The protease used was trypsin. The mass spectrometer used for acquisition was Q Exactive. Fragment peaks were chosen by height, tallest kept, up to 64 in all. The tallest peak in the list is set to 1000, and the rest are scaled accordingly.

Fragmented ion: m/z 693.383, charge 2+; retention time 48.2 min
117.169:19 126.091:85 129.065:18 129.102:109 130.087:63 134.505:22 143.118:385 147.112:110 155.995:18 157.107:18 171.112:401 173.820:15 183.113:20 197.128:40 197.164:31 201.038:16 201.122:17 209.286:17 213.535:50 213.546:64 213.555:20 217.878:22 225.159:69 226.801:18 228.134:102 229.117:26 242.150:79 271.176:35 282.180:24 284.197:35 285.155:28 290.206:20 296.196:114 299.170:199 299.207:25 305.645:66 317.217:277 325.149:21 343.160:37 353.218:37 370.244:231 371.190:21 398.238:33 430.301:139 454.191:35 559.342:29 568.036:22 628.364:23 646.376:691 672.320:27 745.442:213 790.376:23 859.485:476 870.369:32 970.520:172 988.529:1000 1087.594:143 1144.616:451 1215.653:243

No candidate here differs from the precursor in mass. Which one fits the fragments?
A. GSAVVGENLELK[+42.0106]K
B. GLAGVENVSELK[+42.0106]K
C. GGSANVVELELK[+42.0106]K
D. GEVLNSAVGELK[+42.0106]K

B; GLAGVENVSELK[+42.0106]K.

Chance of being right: 0.99
Labelled peaks:
y8	988.529
y5	646.376
y7	859.485
y10	1144.616
b2	171.112
a2	143.118
y2	317.217
y11	1215.653
a5	370.244
y6	745.442
b4	299.170
y8-18	970.520
y9	1087.594
y3	430.301
y1	147.112
y1-18	129.102
internal AGV	228.134
K(ac)-17 immonium	126.091
b3	242.150
y1-17	130.087
internal VEN	343.160
a4	271.176
internal LK[+42.0106]	284.197
b5	398.238
y4	559.342
internal VE	229.117
y2-18	299.207
y5-18	628.364
internal VEN-18	325.149
internal AG	129.065
internal VE-28	201.122